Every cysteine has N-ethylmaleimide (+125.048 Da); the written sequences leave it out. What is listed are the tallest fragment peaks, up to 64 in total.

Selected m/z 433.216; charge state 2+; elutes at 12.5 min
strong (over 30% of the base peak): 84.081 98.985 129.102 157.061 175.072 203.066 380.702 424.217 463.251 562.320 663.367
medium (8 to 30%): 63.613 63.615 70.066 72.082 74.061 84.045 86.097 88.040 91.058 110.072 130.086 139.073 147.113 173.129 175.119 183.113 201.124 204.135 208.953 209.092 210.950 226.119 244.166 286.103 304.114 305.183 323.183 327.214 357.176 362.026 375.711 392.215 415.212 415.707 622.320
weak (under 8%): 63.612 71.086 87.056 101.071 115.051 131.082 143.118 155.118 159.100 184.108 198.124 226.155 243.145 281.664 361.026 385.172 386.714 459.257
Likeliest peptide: SDTVASTGK
How sure: 0.99
Modified residues: none
Chemical formula: C34H60N10O16
Neutral mass: 864.417 Da
Ions assigned:
imm V 72.082
imm T 74.061
imm K-17 84.081
imm D 88.040
y1-18 129.102
y1-17 130.086
y1 147.113
internal TV-28 173.129
a2 175.072
internal TV-18 183.113
internal TV 201.124
b2 203.066
y2 204.135
y6^2 281.664
b3-18 286.103
b3 304.114
y3 305.183
y7-18^2 323.183
b4-18 385.172
y4 392.215
y5 463.251
y6 562.320
y7 663.367

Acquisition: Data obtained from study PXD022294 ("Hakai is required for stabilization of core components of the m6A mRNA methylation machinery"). The sample originates from Drosophila melanogaster. S2R+ cells depleted by dsRNA over 6 days, MG132 for 6 h before RIPA lysis; SILAC heavy/light lysates mixed 1:1, in-gel trypsin digestion, C18 StageTips; LC-MS/MS on Q Exactive Plus, MaxQuant quantification. The sample: strain: S2R+; material: cells; genotype: control knockdown (lacZ dsRNA). Enzyme used for proteolysis: trypsin. The peptide ions were fragmented by HCD; the mass spectrometer was Q Exactive Plus.